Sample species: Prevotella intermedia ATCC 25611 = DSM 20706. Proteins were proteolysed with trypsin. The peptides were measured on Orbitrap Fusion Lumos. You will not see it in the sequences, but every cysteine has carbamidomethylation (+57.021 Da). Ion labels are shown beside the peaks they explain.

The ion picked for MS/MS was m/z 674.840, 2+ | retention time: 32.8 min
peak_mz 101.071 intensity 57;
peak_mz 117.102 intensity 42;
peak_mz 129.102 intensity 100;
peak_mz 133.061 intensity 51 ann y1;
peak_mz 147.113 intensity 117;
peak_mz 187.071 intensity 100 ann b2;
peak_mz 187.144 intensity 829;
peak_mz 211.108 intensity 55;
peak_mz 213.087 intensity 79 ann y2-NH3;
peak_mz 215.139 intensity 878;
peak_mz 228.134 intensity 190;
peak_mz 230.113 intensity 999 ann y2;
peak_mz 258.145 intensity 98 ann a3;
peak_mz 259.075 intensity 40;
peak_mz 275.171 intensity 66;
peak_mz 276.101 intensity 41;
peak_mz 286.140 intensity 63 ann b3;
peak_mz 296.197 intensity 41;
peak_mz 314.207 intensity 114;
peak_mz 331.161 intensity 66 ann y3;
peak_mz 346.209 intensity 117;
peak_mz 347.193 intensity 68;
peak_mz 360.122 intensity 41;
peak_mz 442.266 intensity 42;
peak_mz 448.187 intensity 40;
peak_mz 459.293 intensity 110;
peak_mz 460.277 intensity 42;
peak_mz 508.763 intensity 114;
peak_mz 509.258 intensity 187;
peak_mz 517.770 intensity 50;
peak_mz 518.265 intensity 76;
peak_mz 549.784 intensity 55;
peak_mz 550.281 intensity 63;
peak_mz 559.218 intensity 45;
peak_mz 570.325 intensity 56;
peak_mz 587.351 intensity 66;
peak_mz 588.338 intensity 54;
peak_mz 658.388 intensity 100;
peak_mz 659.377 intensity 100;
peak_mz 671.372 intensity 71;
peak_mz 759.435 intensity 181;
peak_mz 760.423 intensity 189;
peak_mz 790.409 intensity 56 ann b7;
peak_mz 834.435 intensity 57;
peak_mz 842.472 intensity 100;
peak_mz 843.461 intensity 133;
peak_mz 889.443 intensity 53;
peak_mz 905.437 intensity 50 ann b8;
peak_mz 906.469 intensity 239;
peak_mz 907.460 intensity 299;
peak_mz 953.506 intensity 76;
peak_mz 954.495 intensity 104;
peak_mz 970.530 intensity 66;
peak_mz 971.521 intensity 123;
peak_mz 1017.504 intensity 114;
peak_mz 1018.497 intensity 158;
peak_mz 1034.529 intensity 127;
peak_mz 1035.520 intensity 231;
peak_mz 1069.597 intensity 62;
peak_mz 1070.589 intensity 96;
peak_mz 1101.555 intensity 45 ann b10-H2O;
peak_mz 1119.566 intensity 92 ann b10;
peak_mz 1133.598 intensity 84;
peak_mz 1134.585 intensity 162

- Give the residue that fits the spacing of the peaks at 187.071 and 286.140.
  Taking the difference yields 99.069, in agreement with valine (V), residue mass 99.068.

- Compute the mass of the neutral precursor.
  Neutral mass = 2 × (m/z − 1.00728) = 1347.665 Da.

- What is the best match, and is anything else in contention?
  GEVYNKVDLTPN
Conf.: near certain
Lower-ranked matches: none in contention

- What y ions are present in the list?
  y1, y2 and y3.

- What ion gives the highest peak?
  The peak at m/z 230.113 is the ion y2, which here means the last 2 residues (PN), charge 1+.

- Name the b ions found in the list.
  b2, b3, b7, b8 and b10.

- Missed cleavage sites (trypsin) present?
  1, namely after K6.